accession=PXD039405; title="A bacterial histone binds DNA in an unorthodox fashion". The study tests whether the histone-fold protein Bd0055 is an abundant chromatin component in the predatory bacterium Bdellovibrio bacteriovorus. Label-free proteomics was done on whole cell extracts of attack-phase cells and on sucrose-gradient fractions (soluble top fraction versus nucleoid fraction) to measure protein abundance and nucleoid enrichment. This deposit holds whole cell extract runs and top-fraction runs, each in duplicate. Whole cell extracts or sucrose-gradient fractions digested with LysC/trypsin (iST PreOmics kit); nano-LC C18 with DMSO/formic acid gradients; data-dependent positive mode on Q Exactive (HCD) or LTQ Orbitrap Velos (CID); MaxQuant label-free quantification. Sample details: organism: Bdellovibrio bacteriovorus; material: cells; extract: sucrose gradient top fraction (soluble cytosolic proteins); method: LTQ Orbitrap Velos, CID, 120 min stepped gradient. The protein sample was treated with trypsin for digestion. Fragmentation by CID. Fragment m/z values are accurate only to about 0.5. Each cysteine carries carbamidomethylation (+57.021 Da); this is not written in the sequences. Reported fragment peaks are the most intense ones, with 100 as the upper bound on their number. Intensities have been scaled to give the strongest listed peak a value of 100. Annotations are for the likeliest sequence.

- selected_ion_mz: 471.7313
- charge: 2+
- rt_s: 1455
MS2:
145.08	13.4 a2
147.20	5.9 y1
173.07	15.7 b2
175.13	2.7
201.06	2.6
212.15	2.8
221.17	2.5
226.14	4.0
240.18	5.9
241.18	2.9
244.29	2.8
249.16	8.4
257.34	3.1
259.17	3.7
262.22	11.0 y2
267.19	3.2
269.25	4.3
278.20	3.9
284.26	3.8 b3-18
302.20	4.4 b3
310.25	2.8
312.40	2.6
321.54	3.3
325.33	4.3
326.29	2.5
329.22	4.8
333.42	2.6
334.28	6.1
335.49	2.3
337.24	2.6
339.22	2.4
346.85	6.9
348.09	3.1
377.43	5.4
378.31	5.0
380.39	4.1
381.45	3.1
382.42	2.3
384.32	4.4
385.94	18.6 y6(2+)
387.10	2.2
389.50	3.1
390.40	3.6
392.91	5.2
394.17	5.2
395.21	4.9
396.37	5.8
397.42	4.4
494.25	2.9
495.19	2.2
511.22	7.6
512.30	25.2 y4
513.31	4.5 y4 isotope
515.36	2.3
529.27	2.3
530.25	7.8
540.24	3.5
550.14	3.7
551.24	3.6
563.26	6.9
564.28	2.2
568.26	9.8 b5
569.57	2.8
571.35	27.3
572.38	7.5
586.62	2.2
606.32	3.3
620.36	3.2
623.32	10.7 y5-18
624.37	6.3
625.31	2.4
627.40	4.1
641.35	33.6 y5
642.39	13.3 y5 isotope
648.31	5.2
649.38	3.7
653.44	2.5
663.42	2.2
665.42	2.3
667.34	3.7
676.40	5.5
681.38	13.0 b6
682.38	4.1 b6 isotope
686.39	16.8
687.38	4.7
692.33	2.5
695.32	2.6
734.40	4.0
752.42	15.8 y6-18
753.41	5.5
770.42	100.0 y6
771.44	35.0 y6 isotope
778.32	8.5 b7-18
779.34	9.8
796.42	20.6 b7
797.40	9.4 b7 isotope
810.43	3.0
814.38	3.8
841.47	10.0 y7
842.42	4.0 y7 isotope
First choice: TAEEHLDK
Confidence: confident
Modifications: none
Molecular formula: C39H63N11O16
Matched intensity: 53%
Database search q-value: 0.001
Protein match: Biopterin-dependent aromatic amino acid hydroxylase family profile domain-containing protein (Bd3537, Q6MHK4)
Taxon: Bdellovibrio bacteriovorus
Precursor neutral mass: 941.448 Da
Order not fixed by the main ion series: none